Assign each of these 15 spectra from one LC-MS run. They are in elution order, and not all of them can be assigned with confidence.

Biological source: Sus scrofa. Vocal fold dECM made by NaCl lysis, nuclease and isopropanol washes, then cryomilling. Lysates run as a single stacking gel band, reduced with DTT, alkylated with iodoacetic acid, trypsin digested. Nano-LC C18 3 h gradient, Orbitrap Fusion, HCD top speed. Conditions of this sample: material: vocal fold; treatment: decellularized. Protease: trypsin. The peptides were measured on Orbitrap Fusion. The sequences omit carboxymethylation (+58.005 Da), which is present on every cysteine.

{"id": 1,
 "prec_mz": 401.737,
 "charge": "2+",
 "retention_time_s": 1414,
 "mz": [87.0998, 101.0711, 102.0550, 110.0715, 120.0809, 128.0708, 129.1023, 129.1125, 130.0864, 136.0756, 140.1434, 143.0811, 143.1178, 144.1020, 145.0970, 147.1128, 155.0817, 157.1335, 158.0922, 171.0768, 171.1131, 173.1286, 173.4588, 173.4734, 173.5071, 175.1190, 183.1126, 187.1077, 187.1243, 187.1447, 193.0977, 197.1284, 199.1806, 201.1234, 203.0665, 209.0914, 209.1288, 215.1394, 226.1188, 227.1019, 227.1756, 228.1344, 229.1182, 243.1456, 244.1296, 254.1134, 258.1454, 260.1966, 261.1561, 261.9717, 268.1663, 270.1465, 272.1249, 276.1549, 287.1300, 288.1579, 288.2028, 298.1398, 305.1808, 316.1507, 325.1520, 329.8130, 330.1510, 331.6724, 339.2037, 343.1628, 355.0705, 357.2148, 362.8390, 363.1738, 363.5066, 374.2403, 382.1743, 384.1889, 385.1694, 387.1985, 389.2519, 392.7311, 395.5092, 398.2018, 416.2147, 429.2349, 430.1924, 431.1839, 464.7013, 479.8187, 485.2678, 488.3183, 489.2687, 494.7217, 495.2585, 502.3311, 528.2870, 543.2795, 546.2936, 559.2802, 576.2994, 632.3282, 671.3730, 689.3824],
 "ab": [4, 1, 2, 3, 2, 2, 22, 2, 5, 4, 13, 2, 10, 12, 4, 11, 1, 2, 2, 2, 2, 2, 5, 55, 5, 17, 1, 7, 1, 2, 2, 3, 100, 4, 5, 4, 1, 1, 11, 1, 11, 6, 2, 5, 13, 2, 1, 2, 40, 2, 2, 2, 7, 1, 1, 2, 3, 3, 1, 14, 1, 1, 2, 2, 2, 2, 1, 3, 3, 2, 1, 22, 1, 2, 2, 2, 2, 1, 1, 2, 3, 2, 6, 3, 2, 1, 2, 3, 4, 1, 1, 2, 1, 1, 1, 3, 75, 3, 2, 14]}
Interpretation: LISDINK 0.95
Intensity explained: 58%
Assigned peaks:
* 147.1128 = y1+ +K
* 261.1561 = y2+ +N
* 374.2403 = y3+ +I
* 489.2687 = y4+ +D
* 576.2994 = y5+ +S
* 689.3824 = y6+ +I
* 227.1756 = b2+ +LI
* 429.2349 = b4+ +SD
* 129.1023 = y1-H2O+
* 130.0864 = y1-NH3+
* 243.1456 = y2-H2O+
* 244.1296 = y2-NH3+
* 357.2148 = y3-NH3+
* 671.3730 = y6-H2O+
* 199.1806 = a2+
* 392.7311 = prec-H2O++
* 173.1286 = IS-CO internal
* 183.1126 = IS-H2O internal
* 201.1234 = IS internal
* 203.0665 = SD internal
* 228.1344 = IN internal
* 229.1182 = DI internal
* 298.1398 = ISD-H2O internal
* 316.1507 = ISD internal
* 343.1628 = DIN internal
* 430.1924 = SDIN internal

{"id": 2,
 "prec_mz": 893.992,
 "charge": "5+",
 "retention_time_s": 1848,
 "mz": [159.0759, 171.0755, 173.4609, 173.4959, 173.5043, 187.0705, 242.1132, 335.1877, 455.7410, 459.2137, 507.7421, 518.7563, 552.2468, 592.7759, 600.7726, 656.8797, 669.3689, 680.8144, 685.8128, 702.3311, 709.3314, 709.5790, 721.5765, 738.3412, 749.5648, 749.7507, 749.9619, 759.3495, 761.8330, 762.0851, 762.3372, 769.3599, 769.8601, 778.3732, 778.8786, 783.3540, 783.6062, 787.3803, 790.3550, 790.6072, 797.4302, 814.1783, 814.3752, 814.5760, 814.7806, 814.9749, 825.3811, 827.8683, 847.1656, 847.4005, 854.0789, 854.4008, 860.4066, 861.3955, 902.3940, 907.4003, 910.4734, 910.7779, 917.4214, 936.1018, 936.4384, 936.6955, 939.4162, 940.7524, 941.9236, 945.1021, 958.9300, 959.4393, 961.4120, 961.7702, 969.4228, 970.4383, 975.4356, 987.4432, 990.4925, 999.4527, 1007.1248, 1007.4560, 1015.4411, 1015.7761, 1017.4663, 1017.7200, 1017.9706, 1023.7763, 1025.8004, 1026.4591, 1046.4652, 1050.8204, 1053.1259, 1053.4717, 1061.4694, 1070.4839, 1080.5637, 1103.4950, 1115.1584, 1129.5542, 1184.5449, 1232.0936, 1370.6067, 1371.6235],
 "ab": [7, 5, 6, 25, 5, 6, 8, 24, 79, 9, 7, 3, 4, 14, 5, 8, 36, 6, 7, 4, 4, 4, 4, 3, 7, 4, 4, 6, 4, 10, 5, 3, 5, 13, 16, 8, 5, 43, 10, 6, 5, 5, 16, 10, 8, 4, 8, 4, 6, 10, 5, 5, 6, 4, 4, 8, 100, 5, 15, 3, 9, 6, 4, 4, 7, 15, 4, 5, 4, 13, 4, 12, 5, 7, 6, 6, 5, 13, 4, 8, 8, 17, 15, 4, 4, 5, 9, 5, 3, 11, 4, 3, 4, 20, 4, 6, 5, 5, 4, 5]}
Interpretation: unidentified

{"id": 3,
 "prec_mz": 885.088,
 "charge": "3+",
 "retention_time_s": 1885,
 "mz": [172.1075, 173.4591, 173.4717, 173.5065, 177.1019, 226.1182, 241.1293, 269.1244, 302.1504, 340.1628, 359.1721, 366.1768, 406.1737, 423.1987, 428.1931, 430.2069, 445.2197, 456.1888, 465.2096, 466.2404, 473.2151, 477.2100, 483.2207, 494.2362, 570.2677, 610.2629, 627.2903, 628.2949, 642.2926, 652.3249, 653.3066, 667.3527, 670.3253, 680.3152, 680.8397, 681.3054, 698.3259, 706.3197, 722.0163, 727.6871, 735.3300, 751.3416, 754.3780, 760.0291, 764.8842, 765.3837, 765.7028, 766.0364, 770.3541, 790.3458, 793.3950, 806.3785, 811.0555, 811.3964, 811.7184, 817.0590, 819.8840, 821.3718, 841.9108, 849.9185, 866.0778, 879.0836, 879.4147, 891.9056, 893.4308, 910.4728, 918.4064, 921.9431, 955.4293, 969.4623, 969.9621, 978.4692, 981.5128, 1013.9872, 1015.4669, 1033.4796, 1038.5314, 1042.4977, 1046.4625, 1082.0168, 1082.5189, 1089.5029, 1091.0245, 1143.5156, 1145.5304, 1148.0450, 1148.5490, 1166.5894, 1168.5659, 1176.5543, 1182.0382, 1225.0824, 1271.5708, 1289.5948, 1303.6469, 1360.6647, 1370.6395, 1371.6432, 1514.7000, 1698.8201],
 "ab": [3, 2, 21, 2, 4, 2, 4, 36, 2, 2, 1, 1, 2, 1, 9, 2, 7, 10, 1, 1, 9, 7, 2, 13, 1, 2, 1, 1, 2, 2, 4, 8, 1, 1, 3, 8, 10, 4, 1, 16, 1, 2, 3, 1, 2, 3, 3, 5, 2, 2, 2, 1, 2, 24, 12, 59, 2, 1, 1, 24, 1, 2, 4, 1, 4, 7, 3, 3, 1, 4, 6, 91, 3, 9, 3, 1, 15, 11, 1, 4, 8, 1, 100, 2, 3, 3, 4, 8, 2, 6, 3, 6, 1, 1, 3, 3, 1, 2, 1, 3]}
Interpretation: unknown

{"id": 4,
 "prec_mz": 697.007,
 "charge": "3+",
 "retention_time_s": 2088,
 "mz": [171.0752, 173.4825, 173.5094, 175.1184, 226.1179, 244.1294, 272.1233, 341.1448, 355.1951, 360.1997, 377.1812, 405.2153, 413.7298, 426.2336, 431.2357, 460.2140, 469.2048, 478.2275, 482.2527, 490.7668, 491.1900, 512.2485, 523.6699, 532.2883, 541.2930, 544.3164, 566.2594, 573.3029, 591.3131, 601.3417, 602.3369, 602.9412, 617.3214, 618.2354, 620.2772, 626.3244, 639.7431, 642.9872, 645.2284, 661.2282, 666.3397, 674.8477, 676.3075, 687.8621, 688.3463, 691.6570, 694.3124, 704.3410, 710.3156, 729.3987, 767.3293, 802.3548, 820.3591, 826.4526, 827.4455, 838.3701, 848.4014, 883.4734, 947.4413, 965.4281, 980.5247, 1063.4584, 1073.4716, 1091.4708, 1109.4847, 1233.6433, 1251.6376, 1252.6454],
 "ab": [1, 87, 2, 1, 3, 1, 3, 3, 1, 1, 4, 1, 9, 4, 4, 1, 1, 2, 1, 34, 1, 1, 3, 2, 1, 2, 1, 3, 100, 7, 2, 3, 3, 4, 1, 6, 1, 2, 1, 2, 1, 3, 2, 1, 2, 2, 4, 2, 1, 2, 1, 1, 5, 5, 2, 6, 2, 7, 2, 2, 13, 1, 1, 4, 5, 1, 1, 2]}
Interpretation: not identified

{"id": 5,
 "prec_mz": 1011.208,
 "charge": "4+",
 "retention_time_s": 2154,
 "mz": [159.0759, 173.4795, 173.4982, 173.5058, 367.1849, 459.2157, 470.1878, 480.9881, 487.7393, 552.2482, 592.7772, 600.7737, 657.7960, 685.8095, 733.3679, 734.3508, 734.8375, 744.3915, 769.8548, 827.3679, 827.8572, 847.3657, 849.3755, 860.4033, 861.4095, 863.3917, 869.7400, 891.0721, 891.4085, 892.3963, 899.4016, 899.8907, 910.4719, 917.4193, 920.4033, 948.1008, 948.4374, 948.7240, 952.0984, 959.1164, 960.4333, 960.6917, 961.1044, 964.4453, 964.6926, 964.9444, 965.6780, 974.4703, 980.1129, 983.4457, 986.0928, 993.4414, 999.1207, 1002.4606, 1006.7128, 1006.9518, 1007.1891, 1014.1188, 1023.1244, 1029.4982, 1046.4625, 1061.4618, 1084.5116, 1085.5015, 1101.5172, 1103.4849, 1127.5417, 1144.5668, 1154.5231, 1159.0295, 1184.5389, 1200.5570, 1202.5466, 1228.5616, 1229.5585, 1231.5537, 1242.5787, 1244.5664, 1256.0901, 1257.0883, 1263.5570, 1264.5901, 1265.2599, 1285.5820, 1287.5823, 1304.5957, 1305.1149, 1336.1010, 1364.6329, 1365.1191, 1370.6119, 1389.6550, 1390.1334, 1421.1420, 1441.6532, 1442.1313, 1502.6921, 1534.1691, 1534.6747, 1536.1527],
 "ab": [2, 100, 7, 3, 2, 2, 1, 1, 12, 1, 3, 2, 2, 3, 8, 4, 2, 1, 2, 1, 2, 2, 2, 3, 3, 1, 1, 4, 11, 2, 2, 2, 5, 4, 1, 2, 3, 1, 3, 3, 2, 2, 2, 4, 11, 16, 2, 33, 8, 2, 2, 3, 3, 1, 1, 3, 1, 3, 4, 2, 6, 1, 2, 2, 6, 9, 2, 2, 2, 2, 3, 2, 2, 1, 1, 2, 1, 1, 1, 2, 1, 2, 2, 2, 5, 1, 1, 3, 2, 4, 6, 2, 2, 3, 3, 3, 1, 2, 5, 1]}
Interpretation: no peptide assigned

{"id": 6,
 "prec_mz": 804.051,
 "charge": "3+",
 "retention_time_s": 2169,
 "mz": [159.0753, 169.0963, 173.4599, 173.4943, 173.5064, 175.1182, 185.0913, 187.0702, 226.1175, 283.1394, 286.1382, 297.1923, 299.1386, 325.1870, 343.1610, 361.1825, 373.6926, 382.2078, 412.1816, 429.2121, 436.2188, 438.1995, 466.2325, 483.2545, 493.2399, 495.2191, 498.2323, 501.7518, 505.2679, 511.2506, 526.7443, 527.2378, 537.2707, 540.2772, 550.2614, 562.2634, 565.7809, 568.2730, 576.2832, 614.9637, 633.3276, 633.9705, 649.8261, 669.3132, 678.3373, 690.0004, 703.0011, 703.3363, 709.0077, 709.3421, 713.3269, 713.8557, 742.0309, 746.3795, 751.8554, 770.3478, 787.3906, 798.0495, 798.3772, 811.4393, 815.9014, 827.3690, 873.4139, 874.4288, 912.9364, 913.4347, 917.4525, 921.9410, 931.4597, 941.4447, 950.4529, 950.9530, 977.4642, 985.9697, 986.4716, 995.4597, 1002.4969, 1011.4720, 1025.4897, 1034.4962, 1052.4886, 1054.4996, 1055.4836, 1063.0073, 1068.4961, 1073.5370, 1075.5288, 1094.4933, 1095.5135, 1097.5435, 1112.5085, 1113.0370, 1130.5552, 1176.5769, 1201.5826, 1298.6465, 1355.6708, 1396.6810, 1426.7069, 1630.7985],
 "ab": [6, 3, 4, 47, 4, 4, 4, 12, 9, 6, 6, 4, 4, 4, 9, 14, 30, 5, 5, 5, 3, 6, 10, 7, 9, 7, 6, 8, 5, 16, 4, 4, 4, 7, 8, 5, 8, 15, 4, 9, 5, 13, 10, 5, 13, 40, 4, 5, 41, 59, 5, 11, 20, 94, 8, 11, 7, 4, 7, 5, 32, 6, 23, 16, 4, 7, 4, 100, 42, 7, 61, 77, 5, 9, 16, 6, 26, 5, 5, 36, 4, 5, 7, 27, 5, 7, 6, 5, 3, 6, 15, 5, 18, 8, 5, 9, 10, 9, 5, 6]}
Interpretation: unassigned

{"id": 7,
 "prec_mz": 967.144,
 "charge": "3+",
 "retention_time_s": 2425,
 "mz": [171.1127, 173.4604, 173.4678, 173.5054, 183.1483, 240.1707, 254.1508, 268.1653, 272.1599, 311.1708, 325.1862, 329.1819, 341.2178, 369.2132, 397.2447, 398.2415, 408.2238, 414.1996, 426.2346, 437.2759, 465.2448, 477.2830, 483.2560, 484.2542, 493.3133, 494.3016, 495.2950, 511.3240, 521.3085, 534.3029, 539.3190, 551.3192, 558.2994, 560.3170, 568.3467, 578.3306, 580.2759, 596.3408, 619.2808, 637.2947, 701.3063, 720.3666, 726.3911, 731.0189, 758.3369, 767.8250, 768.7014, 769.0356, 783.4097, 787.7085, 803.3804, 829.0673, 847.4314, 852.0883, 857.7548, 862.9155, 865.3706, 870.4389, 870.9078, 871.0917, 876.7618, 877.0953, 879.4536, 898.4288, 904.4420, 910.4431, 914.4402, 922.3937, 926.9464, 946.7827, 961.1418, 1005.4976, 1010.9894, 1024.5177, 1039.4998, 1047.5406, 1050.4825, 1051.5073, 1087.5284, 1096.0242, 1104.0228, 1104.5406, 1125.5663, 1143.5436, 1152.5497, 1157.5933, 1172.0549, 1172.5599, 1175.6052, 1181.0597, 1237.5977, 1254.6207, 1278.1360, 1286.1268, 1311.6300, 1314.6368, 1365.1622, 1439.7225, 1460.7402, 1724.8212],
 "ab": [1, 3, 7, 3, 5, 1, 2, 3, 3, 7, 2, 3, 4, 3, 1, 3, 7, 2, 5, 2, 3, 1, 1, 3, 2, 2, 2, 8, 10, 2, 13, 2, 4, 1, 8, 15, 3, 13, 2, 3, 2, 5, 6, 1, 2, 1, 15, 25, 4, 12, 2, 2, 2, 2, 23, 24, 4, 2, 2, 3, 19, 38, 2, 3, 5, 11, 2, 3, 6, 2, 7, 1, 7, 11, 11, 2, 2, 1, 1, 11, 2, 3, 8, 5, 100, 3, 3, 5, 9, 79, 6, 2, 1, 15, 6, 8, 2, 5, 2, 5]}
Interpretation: no confident match

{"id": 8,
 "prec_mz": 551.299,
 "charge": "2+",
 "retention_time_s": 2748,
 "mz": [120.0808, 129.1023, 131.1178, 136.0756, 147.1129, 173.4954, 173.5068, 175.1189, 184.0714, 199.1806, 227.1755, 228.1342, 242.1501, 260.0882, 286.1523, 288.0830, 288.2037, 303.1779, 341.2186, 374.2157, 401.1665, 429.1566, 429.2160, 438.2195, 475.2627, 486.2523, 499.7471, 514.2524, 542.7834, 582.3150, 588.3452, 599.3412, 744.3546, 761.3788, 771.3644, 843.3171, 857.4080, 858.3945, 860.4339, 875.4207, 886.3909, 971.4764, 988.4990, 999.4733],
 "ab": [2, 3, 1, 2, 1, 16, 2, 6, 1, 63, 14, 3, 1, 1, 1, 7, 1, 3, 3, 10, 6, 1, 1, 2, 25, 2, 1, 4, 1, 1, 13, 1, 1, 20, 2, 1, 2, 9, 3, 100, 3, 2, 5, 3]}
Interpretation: no peptide assigned

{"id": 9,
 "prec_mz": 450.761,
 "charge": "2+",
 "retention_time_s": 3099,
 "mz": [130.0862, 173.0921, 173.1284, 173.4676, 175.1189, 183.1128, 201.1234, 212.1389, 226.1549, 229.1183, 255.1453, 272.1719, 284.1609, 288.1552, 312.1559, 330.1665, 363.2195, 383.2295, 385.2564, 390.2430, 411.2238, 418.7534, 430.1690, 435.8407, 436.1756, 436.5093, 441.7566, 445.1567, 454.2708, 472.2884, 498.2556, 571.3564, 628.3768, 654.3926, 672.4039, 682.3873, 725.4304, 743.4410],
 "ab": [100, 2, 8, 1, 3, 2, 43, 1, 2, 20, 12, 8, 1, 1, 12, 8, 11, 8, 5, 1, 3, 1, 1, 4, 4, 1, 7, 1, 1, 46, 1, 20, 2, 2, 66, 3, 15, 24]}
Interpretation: LSDISPIR 0.55
Assigned peaks:
* 175.1189 = y1+ +R
* 385.2564 = y3+ +PI
* 472.2884 = y4+ +S
* 201.1234 = b2+ +LS
* 454.2708 = y4-H2O+
* 682.3873 = y6-H2O+
* 183.1128 = b2-H2O+
* 411.2238 = b4-H2O+
* 498.2556 = b5-H2O+
* 173.1284 = a2+
* 288.1552 = a3+
* 441.7566 = prec-H2O++

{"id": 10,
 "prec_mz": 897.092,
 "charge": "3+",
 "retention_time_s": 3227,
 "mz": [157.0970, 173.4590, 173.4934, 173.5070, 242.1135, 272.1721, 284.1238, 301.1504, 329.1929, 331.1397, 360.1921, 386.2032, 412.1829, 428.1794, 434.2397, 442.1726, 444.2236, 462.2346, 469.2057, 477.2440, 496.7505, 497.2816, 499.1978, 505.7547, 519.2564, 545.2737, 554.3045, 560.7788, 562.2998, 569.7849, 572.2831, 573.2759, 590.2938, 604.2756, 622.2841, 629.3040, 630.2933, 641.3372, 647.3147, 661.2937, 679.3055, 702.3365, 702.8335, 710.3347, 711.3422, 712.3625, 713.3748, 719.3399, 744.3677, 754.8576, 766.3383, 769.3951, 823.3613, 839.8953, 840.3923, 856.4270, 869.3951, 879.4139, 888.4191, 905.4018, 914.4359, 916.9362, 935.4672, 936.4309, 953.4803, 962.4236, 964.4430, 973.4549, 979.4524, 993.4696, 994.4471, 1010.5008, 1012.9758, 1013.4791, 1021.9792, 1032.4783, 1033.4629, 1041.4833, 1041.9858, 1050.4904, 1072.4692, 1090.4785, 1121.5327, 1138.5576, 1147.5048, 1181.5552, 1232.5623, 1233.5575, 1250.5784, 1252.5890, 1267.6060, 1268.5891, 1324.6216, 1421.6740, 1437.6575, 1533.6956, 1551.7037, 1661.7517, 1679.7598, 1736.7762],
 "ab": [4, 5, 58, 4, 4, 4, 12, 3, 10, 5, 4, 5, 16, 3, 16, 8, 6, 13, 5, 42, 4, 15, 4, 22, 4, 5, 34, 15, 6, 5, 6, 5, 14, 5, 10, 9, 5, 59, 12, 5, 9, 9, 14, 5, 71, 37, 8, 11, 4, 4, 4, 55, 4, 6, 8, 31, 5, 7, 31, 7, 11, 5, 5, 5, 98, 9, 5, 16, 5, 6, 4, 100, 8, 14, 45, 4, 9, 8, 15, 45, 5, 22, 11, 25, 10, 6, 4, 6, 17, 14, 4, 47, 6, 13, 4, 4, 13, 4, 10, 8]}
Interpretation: not identified

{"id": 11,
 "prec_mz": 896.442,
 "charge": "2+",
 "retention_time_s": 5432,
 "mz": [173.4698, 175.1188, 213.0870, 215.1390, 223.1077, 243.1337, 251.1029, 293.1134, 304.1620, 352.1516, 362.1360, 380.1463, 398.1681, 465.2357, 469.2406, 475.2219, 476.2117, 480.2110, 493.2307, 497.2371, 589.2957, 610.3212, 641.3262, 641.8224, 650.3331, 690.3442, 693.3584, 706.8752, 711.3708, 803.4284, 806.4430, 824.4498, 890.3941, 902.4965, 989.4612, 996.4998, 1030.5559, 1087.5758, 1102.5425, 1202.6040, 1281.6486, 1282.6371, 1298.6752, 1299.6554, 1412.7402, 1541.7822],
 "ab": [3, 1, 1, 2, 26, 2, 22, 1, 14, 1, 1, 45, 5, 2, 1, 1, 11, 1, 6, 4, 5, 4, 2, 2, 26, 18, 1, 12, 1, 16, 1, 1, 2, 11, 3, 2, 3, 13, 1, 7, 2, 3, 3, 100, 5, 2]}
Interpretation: no reliable match

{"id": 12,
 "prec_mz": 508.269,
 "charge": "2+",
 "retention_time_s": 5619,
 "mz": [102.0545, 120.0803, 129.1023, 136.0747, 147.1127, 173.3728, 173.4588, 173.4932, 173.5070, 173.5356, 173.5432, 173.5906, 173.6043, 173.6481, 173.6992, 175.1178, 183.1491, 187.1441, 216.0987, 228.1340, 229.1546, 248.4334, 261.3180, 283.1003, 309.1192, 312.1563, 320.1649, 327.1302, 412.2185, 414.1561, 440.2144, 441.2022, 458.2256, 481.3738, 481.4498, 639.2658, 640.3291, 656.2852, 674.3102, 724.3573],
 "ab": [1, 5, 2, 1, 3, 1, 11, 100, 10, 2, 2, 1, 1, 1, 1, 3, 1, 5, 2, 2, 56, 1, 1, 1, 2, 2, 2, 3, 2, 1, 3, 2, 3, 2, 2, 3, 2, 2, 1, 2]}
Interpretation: no peptide assigned

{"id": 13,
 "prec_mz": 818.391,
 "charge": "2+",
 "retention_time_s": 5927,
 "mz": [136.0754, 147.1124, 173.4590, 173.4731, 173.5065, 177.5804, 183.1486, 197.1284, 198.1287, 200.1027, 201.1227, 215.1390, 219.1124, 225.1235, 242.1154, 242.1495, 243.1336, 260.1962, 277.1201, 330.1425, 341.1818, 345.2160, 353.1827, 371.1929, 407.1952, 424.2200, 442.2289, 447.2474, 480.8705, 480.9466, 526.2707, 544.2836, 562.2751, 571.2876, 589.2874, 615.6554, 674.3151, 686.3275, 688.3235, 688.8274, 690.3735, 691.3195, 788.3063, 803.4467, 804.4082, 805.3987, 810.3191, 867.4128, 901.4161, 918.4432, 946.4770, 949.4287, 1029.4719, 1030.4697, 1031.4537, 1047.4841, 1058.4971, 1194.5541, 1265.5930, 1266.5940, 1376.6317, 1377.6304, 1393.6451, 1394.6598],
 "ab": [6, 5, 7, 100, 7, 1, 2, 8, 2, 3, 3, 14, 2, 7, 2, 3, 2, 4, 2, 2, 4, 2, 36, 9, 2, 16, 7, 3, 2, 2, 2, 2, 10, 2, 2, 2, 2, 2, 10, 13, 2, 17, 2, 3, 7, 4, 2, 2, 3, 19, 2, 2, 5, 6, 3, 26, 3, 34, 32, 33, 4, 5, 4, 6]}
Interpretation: no reliable match

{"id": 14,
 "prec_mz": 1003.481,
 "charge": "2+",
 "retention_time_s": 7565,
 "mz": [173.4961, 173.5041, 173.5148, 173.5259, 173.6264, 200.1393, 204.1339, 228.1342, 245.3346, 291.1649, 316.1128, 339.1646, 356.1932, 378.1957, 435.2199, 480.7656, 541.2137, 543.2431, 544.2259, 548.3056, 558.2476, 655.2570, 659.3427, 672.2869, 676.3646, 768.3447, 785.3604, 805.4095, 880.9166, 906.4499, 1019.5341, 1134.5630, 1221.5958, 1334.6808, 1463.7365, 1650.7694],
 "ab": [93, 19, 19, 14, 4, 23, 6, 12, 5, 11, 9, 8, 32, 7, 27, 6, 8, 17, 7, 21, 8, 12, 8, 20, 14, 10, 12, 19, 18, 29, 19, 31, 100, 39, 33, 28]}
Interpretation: not identified

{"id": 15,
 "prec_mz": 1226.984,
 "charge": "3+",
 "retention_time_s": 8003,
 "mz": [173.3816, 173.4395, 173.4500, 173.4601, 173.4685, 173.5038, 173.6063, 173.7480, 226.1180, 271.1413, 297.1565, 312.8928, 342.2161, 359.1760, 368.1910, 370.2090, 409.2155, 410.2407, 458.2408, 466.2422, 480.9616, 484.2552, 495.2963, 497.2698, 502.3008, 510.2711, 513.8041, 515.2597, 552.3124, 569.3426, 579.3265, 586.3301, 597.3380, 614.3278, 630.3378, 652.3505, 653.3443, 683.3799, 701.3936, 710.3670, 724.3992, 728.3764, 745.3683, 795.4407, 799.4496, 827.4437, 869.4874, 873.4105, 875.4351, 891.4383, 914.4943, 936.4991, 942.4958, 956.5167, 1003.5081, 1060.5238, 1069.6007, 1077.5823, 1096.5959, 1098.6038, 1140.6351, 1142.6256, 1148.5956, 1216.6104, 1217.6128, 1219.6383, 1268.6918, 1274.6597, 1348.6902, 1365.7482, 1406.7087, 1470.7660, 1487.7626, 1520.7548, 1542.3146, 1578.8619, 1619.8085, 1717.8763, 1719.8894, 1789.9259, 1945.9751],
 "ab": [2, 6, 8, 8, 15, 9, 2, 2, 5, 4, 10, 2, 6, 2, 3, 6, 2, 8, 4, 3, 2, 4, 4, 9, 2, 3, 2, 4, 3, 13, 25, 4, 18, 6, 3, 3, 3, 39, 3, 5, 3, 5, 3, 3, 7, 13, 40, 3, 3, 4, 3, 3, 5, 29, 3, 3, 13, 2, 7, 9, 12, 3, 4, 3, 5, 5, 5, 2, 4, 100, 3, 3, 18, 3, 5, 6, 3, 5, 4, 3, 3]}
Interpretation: no peptide assigned